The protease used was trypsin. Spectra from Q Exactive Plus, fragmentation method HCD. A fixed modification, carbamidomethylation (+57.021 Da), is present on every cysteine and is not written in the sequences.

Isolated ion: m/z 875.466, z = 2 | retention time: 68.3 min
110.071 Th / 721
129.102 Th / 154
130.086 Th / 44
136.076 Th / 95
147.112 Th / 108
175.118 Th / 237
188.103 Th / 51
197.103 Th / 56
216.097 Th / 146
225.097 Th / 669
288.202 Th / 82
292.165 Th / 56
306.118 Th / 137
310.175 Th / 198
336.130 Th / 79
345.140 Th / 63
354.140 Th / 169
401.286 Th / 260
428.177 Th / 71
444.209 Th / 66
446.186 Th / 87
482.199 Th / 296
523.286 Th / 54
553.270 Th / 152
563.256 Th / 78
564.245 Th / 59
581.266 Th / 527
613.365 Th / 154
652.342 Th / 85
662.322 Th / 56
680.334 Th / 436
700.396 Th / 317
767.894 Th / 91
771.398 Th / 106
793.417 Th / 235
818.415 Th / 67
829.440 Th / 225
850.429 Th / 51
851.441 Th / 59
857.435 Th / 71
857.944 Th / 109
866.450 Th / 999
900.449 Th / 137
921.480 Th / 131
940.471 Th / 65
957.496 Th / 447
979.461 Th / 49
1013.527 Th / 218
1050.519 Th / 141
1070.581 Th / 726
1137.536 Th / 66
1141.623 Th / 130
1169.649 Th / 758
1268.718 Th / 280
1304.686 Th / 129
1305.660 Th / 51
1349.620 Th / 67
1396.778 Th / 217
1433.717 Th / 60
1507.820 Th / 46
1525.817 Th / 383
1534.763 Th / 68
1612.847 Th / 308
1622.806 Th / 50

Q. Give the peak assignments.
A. 175.12 -> y1, 288.20 -> y2, 401.29 -> y3, 613.37 -> y5, 700.40 -> y6, 829.44 -> y7, 957.50 -> y8, 1070.58 -> y9, 1169.65 -> y10, 1268.72 -> y11, 1396.78 -> y12, 1525.82 -> y13, 1612.85 -> y14, 225.10 -> b2, 354.14 -> b3, 482.20 -> b4, 581.27 -> b5, 680.33 -> b6, 793.42 -> b7, 921.48 -> b8, 1050.52 -> b9, 1349.62 -> b12, 940.47 -> y8-NH3, 336.13 -> b3-H2O, 563.26 -> b5-H2O, 564.25 -> b5-NH3, 662.32 -> b6-H2O, 197.10 -> a2, 553.27 -> a5, 652.34 -> a6, 866.45 -> parent-H2O^2, 345.14 -> SEQ internal, 444.21 -> SEQV internal, 110.07 -> H immonium

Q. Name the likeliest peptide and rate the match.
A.
- HSEQVVLQESPDILR, 90%

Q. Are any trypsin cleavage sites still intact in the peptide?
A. None.

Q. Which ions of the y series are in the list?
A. y1, y2, y3, y5, y6, y7, y8, y9, y10, y11, y12, y13 and y14.

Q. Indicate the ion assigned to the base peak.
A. What appears at m/z 866.450 is parent-H2O^2, namely the whole peptide after loss of water.

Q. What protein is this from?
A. Glutathione S-transferase C-terminal domain-containing protein (Mp_3g19170, A0AAF6B2G5), residues 69 to 83 (shared; other genes: 1).